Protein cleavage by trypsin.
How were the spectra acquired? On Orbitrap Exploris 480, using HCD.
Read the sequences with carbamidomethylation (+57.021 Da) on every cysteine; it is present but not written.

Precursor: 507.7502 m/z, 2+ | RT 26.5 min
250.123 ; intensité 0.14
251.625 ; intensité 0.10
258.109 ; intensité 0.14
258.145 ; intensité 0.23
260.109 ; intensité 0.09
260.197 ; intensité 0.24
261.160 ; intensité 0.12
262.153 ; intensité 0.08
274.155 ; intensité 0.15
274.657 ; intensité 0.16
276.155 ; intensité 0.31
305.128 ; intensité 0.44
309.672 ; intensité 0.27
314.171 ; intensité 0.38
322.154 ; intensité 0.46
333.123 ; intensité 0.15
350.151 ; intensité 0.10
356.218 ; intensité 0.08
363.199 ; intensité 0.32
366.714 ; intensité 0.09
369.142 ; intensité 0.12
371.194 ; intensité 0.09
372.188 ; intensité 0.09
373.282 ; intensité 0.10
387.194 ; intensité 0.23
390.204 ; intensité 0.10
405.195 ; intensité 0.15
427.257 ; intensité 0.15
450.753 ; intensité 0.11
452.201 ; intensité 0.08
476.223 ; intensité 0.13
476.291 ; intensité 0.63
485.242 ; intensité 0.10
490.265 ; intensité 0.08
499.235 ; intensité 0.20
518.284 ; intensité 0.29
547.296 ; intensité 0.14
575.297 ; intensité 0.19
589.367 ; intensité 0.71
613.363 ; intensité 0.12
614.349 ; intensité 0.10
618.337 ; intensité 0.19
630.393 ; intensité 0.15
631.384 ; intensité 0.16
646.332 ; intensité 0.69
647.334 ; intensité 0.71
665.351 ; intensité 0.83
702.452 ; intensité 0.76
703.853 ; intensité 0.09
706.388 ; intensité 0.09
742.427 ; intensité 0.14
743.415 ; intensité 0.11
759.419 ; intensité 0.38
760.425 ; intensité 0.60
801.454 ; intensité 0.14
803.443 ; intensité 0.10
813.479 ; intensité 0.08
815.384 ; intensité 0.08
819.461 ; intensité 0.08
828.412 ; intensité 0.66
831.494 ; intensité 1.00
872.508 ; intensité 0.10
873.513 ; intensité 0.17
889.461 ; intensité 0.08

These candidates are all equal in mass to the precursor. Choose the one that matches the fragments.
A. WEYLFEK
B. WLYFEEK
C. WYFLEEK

Best fit: C
Matching b and y ions: 2 for A, 3 for B and 6 for C.

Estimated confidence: high, 99%
Interpreted peaks:
mz,ion
276.155,y2
405.195,y3
518.284,y4
665.351,y5
828.412,y6
350.151,b2
258.145,y2-H2O
647.334,y5-H2O
322.154,a2
499.235,prec-NH3++
390.204,int FLE
Likely also present: GFRDVALEQEILK [z=3] - y2 260.197, y3 373.282, b4 476.223, b5 575.297, b6 646.332, b7 759.419, y7 872.508